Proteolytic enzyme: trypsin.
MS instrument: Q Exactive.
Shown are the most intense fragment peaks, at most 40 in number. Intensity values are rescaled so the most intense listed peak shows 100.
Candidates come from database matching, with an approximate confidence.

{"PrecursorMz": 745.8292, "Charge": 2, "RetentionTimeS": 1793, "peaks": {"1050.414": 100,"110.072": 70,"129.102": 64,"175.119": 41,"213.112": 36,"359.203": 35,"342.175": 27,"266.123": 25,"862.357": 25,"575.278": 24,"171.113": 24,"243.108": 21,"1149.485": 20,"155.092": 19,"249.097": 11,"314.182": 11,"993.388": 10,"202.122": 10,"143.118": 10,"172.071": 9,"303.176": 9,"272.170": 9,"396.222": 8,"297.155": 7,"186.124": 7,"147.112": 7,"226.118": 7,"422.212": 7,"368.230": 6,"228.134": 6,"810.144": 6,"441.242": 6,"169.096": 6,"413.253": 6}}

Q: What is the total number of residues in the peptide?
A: Residue count: 15.

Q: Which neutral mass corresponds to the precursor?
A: Result 1489.644 Da; calc: (m/z − 1.00728) × 2.

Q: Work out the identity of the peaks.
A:
m/z 175.119: y(1) +R
m/z 272.170: y(2) +P
m/z 359.203: y(3) +S
m/z 575.278: y(5) +TD
m/z 862.357: y(8) +DGD
m/z 993.388: y(9) +M
m/z 1050.414: y(10) +G
m/z 1149.485: y(11) +V
m/z 171.113: b(2) +VA
m/z 228.134: b(3) +G
m/z 342.175: b(4) +N
m/z 441.242: b(5) +V
m/z 143.118: a(2)
m/z 314.182: a(4)
m/z 413.253: a(5)
m/z 172.071: int(GN)
m/z 243.108: int(AGN)

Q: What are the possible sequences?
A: VAGNVGMDGDTDSPR, 0.99

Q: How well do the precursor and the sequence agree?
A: Expected m/z 745.8306; deviation -1.9 ppm.

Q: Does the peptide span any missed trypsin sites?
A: No, none.

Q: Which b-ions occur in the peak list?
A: b2, b3, b4 and b5.